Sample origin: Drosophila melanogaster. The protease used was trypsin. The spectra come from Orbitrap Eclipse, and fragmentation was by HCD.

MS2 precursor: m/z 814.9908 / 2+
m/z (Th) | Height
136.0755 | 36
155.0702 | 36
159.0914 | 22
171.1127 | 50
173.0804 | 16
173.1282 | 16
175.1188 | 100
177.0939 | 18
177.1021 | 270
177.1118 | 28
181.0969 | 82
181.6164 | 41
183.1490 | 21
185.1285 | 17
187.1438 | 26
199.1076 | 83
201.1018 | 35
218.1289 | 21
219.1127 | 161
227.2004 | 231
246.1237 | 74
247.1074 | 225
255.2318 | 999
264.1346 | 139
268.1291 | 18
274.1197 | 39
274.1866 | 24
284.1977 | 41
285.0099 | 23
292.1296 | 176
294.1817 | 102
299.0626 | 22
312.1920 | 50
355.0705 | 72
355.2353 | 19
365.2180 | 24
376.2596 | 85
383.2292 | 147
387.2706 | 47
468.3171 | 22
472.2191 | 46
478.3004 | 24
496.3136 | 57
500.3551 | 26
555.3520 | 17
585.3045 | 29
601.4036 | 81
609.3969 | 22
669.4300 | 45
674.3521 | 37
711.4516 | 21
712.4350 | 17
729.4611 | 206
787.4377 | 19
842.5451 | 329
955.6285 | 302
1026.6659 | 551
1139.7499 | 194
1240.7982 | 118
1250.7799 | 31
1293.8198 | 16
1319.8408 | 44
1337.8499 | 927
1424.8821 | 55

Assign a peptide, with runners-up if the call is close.
1. [+57.0215]-FSPTIALLQTLLVR: probable, 85%

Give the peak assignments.
int PT-CO: 171.11
y1: 175.12
a1: 177.10
int PT-H2O: 181.10
int IA: 185.13
int PT: 199.11
a2: 264.13
b2-H2O: 274.12
y2: 274.19
b2: 292.13
int PTI-H2O: 294.18
int PTI: 312.19
int LLQ: 355.24
int PTIA: 383.23
y3: 387.27
b4-H2O: 472.22
int PTIAL: 496.31
y4: 500.36
b5-H2O: 585.30
y5: 601.40
int PTIALL: 609.40
y12++: 669.43
b6: 674.35
y6-H2O: 711.45
y6-NH3: 712.44
y6: 729.46
b7: 787.44
y7: 842.55
y8: 955.63
y9: 1026.67
y10: 1139.75
y11: 1240.80
y12-H2O: 1319.84
y12: 1337.85
y13: 1424.88

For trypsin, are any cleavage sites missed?
No missed cleavages.

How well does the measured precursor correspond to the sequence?
Calculation gives m/z 814.9903, hence an error of +0.6 ppm.

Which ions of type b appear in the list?
b2, b6 and b7.